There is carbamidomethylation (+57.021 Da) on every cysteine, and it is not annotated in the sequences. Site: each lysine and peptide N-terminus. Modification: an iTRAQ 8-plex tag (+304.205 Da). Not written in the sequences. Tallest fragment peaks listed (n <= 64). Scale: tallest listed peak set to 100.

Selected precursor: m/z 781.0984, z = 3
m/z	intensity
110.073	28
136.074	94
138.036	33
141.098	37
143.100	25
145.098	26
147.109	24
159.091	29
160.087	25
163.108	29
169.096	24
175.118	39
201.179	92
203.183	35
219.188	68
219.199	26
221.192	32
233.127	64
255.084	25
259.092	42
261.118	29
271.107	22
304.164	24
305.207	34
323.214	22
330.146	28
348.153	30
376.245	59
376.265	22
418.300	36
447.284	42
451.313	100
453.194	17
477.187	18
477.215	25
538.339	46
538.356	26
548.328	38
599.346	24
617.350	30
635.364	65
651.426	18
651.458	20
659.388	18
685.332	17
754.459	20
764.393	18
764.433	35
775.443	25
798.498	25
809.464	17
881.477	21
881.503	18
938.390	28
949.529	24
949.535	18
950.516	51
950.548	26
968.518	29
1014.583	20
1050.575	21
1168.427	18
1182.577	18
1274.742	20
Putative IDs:
* AATSFVSVPYSEFLSK (prob. 0.99)
Modifications: only the fixed ones
Chemical formula: C95[13C]14H169N23[15N]2O31
Theoretical neutral mass: 2340.2827 Da
Precursor mass error: -4.0 ppm
Share of listed intensity explained: 34%
Cleavages seen: 11 of 15
Precursor neutral mass: 2340.273 Da
Residues whose order the peaks leave open: F5-V6, V8-Y10, S11-E12
What each peak is:
| m/z | ion |
|---|---|
| 136.074 | immonium Y |
| 330.146 | int. PYS-H2O |
| 348.153 | int. PYS |
| 376.245 | b1 |
| 447.284 | b2 |
| 451.313 | y1 |
| 538.356 | y2 |
| 548.328 | b3 |
| 617.350 | b4-H2O |
| 635.364 | b4 |
| 651.426 | y3 |
| 764.433 | b5-H2O |
| 798.498 | y4 |
| 881.503 | b6 |
| 950.516 | b7-H2O |
| 968.518 | b7 |
| 1014.583 | y6 |

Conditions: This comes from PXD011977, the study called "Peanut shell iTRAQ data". The sample derives from Arachis hypogaea. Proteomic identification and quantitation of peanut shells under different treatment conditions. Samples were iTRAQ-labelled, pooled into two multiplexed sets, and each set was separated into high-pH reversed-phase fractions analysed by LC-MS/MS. Recorded for this sample: run type: fraction series; material: shell; extract: high-pH reversed-phase peptide fraction; itraq channels: mixed treatment conditions. The protein sample was treated with trypsin for digestion. Instrument used: TripleTOF 5600.